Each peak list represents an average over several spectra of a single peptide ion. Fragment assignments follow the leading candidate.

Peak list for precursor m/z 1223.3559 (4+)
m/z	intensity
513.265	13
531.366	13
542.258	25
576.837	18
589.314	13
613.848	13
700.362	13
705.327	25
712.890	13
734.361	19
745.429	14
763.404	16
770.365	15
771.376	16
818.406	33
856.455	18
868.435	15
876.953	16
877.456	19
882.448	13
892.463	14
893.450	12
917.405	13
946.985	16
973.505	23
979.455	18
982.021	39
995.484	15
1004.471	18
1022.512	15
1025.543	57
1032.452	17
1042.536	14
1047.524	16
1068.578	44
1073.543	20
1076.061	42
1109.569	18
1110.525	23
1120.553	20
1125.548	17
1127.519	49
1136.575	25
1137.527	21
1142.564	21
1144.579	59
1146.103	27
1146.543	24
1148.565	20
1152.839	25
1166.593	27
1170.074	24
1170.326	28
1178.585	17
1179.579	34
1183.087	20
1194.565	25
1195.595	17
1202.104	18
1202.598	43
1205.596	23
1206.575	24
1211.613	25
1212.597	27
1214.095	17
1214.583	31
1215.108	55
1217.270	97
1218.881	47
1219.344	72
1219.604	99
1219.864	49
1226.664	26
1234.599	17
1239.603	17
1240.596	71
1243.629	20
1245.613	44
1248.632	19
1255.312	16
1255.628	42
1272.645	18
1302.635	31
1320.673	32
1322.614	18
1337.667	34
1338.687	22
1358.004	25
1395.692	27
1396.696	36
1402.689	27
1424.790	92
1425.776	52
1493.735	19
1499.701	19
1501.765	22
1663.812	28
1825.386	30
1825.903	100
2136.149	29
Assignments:
m/z 589.314: y(10)++
m/z 763.404: y(20)+++
m/z 868.435: y(23)+++
m/z 876.953: y(15)++
m/z 877.456: y(15)++ iso1
m/z 917.405: b(8)-NH3
m/z 973.505: y(17)-NH3++
m/z 979.455: b(18)-NH3++
m/z 982.021: y(17)++
m/z 1004.471: y(9)-NH3
m/z 1025.543: y(18)++
m/z 1076.061: y(19)++
m/z 1144.579: b(21)++
m/z 1202.104: y(21)++
m/z 1202.598: y(21)++ iso1
m/z 1217.270: y(33)+++
m/z 1218.881: precursor-H2O++++
m/z 1245.613: y(22)++
m/z 1337.667: y(24)++
m/z 1358.004: y(37)+++
m/z 1395.692: b(13)
m/z 1396.696: b(13) iso1
m/z 1501.765: y(13)-NH3
m/z 1825.386: y(33)++
m/z 1825.903: y(33)++ iso1
Call: N(deam)VAQEYLN(deam)GHIPGAVFFDIEALSDHTSPLPHMLPRPETFAVAMR (confidence 90%)
Cleavages seen: 13 of 43; Protein match: 3-mercaptopyruvate sulfurtransferase (sseA, P31142); Residues: 37-80; Organism: Escherichia coli; Stretches of unproven order: N1-L7, N8-I11, P12-G13, A14-E20, P28-L29, P30-P34, R35-R44

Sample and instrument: The sample comes from Escherichia coli. The method of fragmentation was HCD.